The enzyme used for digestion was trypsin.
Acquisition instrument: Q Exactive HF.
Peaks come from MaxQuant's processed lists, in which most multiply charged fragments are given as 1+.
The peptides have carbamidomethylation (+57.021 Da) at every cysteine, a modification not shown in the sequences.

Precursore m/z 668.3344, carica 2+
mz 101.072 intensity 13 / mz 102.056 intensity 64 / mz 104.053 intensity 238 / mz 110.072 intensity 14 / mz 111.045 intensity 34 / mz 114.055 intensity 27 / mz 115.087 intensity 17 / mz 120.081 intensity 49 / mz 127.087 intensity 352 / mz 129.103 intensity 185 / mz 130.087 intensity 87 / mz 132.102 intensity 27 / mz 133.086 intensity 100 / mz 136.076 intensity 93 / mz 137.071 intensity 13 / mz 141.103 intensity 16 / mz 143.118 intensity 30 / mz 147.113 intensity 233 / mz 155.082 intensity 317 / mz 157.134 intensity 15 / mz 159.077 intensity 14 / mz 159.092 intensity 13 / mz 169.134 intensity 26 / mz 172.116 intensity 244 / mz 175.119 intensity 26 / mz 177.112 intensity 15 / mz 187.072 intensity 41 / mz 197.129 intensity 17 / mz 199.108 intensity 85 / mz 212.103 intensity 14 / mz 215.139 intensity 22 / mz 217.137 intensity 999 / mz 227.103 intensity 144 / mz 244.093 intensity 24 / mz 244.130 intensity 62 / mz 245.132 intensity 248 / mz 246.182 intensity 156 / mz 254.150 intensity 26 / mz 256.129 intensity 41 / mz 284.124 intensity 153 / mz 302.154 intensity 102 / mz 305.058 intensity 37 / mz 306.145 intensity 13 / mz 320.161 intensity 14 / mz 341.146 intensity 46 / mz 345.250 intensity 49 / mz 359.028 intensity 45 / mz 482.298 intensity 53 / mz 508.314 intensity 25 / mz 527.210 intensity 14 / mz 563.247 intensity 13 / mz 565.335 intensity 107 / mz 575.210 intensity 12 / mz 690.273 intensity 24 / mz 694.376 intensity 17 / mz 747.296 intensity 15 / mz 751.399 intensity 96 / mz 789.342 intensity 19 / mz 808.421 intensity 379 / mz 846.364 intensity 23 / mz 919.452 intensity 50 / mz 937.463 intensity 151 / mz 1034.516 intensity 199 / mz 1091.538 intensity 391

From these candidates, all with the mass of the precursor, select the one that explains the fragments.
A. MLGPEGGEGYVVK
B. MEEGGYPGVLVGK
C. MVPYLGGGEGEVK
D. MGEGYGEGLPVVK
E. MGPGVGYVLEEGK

A
Matched b and y fragment ions: 13 for A, 1 for B, 2 for C, 3 for D and 1 for E.

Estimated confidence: 99%
Assignments:
ion	m/z
y1	147.113
y2	246.182
y3	345.250
y4	508.314
y5	565.335
y6	694.376
y7	751.399
y8	808.421
y9	937.463
y10	1034.516
y11	1091.538
b2	245.132
b3	302.154
y1-H2O	129.103
y1-NH3	130.087
y9-H2O	919.452
a2	217.137
int. GP-CO	127.087
int. GP	155.082
int. EG-CO	159.077
int. EG	187.072
int. PE-CO	199.108
int. PE	227.103
int. EGG	244.093
int. GPE	284.124
int. GYV	320.161
int. GPEG	341.146
int. PEGGEG	527.210
imm E	102.056
imm M	104.053
imm Y	136.076